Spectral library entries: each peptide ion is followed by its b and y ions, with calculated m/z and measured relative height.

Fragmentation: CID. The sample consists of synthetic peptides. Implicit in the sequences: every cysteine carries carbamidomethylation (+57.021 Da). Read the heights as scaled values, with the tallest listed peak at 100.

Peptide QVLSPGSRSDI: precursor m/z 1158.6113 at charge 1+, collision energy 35
634.315 <1> y6
731.368 <15> y7
818.400 <6> y8
825.458 <6> b8
912.490 <11> b9
931.484 <4> y9
1027.517 <100> b10
1030.553 <7> y10

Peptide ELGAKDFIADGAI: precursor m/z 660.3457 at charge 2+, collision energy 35
203.139 <2> y2
243.134 <4> b2
260.160 <4> y3
300.155 <3> b3
371.193 <5> b4
375.187 <6> y4
437.737 <2> b8^2
446.225 <17> y5
473.256 <3> b9^2
475.253 <2> y9^2
499.287 <5> b5
510.772 <5> y10^2
530.769 <9> b10^2
539.282 <6> y11^2
559.309 <58> y6
594.798 <100> b12^2
595.824 <45> y12^2
614.314 <9> b6
706.377 <2> y7
761.383 <9> b7
821.404 <4> y8
874.467 <29> b8
945.504 <20> b9
949.499 <6> y9
1020.536 <2> y10
1060.531 <15> b10
1077.557 <9> y11
1117.552 <6> b11
1188.589 <8> b12

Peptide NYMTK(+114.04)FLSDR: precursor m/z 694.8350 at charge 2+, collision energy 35
278.114 <15> b2
290.146 <13> y2
376.673 <1> b5^2
377.178 <69> y3
409.154 <24> b3
440.238 <2> y6^2
490.262 <36> y4
510.202 <10> b4
556.282 <28> y8^2
637.330 <100> y5
752.340 <20> b5
879.468 <31> y6
899.408 <15> b6
980.516 <58> y7
1012.492 <46> b7
1099.524 <11> b8
1111.556 <23> y8
1214.551 <8> b9

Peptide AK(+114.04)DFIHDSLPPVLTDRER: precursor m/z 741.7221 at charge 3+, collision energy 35
215.108 <2> b3^2
230.635 <10> y3^2
288.642 <1> b4^2
304.162 <2> y2
314.182 <6> b2
338.672 <3> y5^2
395.214 <3> y6^2
429.209 <8> b3
444.749 <5> y7^2
460.263 <7> y3
471.227 <2> b7^2
493.275 <4> y8^2
514.743 <5> b8^2
541.801 <50> y9^2
571.285 <7> b9^2
575.290 <4> y4
576.278 <6> b4
598.343 <5> y10^2
619.812 <6> b10^2
641.859 <83> y11^2
668.338 <8> b11^2
676.337 <8> y5
689.362 <19> b5
699.373 <43> y12^2
717.872 <14> b12^2
767.902 <41> y13^2
789.421 <3> y6
824.938 <32> b14^2
826.421 <12> b6
882.452 <9> b15^2
888.490 <3> y7
897.979 <48> y15^2
941.448 <13> b7
955.492 <100> y16^2
960.502 <9> b16^2
985.543 <5> y8
1025.024 <18> b17^2
1028.480 <14> b8
1082.595 <3> y9
1141.564 <14> b9
1195.679 <2> y10
1282.711 <2> y11
1763.896 <3> b15

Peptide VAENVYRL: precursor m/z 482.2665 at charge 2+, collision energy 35
171.113 <19> b2
288.203 <23> y2
300.155 <9> b3
397.214 <26> y6^2
414.198 <12> b4
416.719 <50> b7^2
432.732 <4> y7^2
451.266 <100> y3
513.267 <32> b5
550.335 <18> y4
664.378 <38> y5
676.330 <6> b6
793.420 <57> y6
832.431 <8> b7
864.457 <12> y7

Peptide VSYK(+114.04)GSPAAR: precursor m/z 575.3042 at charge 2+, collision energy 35
175.119 <1> y1
246.156 <3> y2
317.193 <1> y3
400.722 <14> y7^2
414.246 <30> y4
452.730 <2> b8^2
482.254 <100> y8^2
488.248 <2> b9^2
501.278 <18> y5
525.770 <19> y9^2
558.299 <82> y6
592.309 <23> b4
649.330 <5> b5
736.362 <17> b6
800.437 <14> y7
904.452 <4> b8
963.501 <4> y8
975.489 <4> b9

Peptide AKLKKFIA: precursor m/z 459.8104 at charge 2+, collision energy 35
200.139 <14> b2
203.139 <3> y2
313.223 <6> b3
350.207 <3> y3
358.745 <2> b6^2
360.244 <2> y6^2
415.287 <100> b7^2
424.292 <23> y7^2
441.318 <10> b4
478.302 <7> y4
569.413 <5> b5
606.397 <15> y5
716.482 <6> b6
719.481 <37> y6

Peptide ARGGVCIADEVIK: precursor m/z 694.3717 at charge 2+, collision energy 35
228.146 <2> b2
260.197 <16> y2
342.188 <1> b4
357.689 <4> b7^2
359.265 <11> y3
393.208 <3> b8^2
441.257 <5> b5
450.721 <8> b9^2
488.308 <59> y4
515.243 <27> b10^2
564.777 <13> b11^2
580.803 <2> y11^2
601.287 <10> b6
603.335 <7> y5
621.319 <3> b12^2
658.853 <2> y12^2
674.372 <10> y6
714.372 <12> b7
785.409 <19> b8
787.456 <4> y7
900.436 <100> b9
947.487 <8> y8
1029.478 <58> b10
1103.577 <2> y10
1128.547 <87> b11
1160.598 <15> y11
1241.631 <58> b12